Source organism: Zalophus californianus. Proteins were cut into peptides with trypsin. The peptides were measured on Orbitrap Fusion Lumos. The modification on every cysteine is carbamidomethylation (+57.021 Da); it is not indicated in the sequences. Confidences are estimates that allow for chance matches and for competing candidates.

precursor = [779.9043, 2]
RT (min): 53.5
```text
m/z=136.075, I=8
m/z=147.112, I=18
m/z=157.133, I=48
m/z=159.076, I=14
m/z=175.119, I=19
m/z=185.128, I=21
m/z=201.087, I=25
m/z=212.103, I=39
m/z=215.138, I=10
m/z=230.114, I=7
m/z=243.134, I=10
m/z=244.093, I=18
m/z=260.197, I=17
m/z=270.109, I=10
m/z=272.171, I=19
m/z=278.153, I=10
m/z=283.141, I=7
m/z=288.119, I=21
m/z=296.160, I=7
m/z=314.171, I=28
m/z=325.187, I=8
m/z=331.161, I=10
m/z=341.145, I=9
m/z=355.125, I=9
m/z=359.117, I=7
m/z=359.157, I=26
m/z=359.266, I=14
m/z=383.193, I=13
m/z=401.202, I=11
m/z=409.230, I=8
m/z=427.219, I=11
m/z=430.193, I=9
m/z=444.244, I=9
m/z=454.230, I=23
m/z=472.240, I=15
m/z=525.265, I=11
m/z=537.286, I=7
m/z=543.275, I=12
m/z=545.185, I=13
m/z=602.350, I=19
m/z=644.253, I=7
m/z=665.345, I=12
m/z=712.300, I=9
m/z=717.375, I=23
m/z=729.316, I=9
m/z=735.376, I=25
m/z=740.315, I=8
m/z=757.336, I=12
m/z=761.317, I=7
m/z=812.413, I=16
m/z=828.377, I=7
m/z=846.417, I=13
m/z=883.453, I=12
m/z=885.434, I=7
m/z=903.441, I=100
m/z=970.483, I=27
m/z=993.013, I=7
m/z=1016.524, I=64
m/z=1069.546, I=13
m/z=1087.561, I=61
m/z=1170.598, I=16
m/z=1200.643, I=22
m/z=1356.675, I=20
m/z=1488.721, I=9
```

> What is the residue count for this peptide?
It has 15 residues.

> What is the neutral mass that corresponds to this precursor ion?
1557.794 Da, obtained as 2 × (m/z − 1.00728).

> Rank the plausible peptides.
ASAELALGEDNEVLK
Confidence: high, 99%

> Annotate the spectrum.
y1 147.11, int. LA-CO 157.13, b2 159.08, int. LA 185.13, int. AE 201.09, b3-H2O 212.10, int. EL-CO 215.14, b3 230.11, int. EL 243.13, int. NE 244.09, y2 260.20, int. SAE-H2O 270.11, int. SAE 288.12, int. AEL-H2O 296.16, int. AEL 314.17, a4 331.16, b4-H2O 341.15, int. EDN 359.12, b4 359.16, y3 359.27, int. SAEL 401.20, a5 444.24, b5-H2O 454.23, b5 472.24, b6-H2O 525.27, b6 543.28, y5 602.35, y12++ 665.35, y6 717.38, y14-H2O++ 735.38, y7 846.42, y8-H2O 885.43, y8 903.44, y9 1016.52, y10-H2O 1069.55, y10 1087.56, y11 1200.64